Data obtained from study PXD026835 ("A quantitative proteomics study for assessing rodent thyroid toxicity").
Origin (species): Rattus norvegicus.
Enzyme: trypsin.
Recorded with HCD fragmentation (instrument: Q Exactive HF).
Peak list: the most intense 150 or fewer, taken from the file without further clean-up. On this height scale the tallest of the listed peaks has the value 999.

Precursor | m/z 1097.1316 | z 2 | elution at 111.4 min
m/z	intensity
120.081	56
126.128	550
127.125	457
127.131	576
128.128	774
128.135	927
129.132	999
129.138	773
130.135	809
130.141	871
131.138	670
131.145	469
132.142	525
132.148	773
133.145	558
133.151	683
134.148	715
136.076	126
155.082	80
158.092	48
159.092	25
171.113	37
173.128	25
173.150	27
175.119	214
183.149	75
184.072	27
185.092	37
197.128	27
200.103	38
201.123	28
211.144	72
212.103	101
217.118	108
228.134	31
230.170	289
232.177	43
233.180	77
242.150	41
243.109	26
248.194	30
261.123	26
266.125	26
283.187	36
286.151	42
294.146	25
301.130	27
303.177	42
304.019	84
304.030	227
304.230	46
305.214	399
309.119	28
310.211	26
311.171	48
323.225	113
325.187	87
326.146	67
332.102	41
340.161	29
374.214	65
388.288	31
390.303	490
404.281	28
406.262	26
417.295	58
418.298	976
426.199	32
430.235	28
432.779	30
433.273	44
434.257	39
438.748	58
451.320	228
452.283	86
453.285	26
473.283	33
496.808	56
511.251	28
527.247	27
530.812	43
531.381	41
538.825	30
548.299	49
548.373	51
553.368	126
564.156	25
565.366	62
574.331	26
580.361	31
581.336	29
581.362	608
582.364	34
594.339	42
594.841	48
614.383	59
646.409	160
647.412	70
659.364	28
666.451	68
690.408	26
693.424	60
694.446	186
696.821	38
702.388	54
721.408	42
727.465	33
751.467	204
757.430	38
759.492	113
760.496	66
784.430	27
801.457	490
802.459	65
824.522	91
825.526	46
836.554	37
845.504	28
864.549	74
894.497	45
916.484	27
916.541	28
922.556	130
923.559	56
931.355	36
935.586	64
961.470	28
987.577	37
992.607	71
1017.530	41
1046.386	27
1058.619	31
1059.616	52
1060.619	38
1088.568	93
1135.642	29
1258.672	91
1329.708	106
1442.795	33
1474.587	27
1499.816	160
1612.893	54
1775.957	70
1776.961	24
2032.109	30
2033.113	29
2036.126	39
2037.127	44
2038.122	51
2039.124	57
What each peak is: 175.119 is y_1, 303.177 is y_2, 374.214 is y_3, 473.283 is y_4, 574.331 is y_5, 702.388 is y_6, 801.457 is y_7, 916.484 is y_8, 1017.530 is y_9, 1088.568 is y_10, 1258.672 is y_12, 1329.708 is y_13, 1442.795 is y_14, 1499.816 is y_15, 1612.893 is y_16, 1775.957 is y_17, 418.298 is b_1, 581.362 is b_2, 694.446 is b_3, 751.467 is b_4, 864.549 is b_5, 935.586 is b_6, 992.607 is b_7, 158.092 is y_1-NH3, 286.151 is y_2-NH3, 784.430 is y_7-NH3, 390.303 is a_1, 553.368 is a_2, 666.451 is a_3, 836.554 is a_5, 171.113 is int(IG), 173.128 is int(TV-CO), 200.103 is int(AQ), 201.123 is int(TV), 228.134 is int(VQ), 242.150 is int(GLA), 136.076 is imm. Y, 305.214 is intact tag, 126.128 is reporter, 127.125 is reporter, 127.131 is reporter, 128.128 is reporter, 128.135 is reporter, 129.132 is reporter, 129.138 is reporter, 130.135 is reporter, 130.141 is reporter, 131.138 is reporter, 131.145 is reporter, 132.142 is reporter, 132.148 is reporter, 133.145 is reporter, 133.151 is reporter, 134.148 is reporter, 582.364 is b_2+i, 802.459 is y_7+i, 1776.961 is y_17+i
Proposed peptide: [+304.2071]-LYIGLAGLATDVQTVAQR, almost certain, 99%
Explained intensity: 77%; Precursor neutral mass: 2192.249 Da